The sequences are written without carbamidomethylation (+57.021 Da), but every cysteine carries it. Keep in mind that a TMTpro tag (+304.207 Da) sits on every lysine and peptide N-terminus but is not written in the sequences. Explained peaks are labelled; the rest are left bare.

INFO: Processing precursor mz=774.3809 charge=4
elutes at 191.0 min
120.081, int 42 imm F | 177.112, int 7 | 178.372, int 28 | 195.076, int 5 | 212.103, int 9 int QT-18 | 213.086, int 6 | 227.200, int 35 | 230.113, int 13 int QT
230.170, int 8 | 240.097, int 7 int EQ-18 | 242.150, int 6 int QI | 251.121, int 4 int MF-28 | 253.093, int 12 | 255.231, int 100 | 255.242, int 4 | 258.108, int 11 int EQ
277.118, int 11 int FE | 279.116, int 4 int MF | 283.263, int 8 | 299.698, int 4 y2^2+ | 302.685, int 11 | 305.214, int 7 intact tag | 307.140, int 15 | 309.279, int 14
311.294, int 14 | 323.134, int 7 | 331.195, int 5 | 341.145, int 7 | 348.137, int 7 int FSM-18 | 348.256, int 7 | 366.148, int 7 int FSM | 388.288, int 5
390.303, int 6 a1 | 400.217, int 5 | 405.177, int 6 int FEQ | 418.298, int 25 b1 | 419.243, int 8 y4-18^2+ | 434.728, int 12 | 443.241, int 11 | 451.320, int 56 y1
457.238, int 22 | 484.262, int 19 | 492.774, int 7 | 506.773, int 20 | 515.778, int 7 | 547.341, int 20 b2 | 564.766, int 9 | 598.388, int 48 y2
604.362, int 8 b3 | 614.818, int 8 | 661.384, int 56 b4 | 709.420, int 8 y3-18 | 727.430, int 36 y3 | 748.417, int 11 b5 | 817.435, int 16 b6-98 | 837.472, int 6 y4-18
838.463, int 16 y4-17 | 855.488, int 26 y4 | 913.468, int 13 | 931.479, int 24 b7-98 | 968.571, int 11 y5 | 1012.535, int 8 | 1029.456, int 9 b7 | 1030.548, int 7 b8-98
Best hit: IEGGSS[Phospho]NVFSMFEQTQIQEFK
Chance of being right: 90%
Could also be: IEGGS[Phospho]SNVFSMFEQTQIQEFK, 5%
Too few site-determining ions to place the modification firmly.
Modifications: phosphorylation on S6 | Molecular formula: C122[13C]14H211N28[15N]4O45PS | Precursor mass error: -2.3 ppm | Bond coverage: 11 of 20 | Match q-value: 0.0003 | Neutral mass: 3093.494 Da

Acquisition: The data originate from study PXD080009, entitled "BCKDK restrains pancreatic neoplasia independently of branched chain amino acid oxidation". Sample species: Mus musculus. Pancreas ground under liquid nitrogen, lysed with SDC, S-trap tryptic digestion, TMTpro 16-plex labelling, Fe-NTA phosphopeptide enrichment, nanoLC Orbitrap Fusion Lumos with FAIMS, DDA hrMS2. Sample details: material: pancreas tissue; extract: phosphopeptide enrichment (Fe-NTA). Digested with trypsin. Spectra were acquired by HCD fragmentation; the instrument was Orbitrap Fusion Lumos.